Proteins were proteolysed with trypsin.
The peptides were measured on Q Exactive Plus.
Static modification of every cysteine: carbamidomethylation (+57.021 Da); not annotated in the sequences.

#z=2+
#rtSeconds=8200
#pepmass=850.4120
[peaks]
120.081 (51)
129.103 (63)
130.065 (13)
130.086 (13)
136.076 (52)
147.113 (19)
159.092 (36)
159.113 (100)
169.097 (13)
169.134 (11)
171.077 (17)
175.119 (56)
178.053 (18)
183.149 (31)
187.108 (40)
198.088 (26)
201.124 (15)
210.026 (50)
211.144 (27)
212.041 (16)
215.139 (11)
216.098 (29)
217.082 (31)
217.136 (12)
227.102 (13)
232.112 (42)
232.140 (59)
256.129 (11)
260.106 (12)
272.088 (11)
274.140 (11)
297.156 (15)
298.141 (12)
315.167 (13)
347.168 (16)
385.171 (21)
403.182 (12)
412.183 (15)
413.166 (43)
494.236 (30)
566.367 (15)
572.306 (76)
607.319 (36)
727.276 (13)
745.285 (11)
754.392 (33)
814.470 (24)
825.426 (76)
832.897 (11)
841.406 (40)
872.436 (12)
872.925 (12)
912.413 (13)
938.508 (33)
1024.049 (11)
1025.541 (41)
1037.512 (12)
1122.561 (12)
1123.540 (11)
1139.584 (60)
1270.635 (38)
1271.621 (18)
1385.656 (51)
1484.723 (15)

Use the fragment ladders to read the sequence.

The precursor at m/z 850.4120 with charge 2+ has a neutral mass of 1698.809 Da.

The y series is read from the C-terminus and starts from water plus a proton (19.018):
y1 175.119: +156.101 = R
y2 232.140: +57.021 = G
y3 347.168: +115.028 = D
y4 494.236: +147.068 = F
y5 607.319: +113.083 = L/I
y6 754.392: +147.073 = F
y7 825.426: +71.034 = A
y8 938.508: +113.082 = L/I
y9 1025.541: +87.033 = S
y10 1139.584: +114.043 = N
y11 1270.635: +131.051 = M
y12 1385.656: +115.021 = D
y13 1484.723: +99.067 = V
Difference between MH+ and the last y ion: 215.09 = a gap, perhaps N + T, or Q + S

Reading from the N-terminal end, the b series starts at a proton (1.007):
b2 216.098: +215.091 = a gap, perhaps N + T, or Q + S
b3 315.167: +99.069 = V

The steps fix <gap 215.091>VDMNSLAFLFDGR, where a mass stands for residues that they leave open. Each L may be isoleucine.

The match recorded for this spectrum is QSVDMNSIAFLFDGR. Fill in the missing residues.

215.091 Da is QS, whose residues add up to 215.091.
The peptide's calculated mass is 1698.804 Da.

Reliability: very strong, 99%
Peak assignments:
mz,ion
175.119,y1
232.140,y2
347.168,y3
494.236,y4
607.319,y5
754.392,y6
825.426,y7
938.508,y8
1025.541,y9
1139.584,y10
1270.635,y11
1385.656,y12
1484.723,y13
216.098,b2
315.167,b3
1122.561,y10-NH3
198.088,b2-H2O
297.156,b3-H2O
298.141,b3-NH3
412.183,b4-H2O
413.166,b4-NH3
745.285,b7-NH3
841.406,p-H2O²⁺
159.113,internal SV-CO
169.097,internal SV-H2O
187.108,internal SV
201.124,internal SI
120.081,Imm-F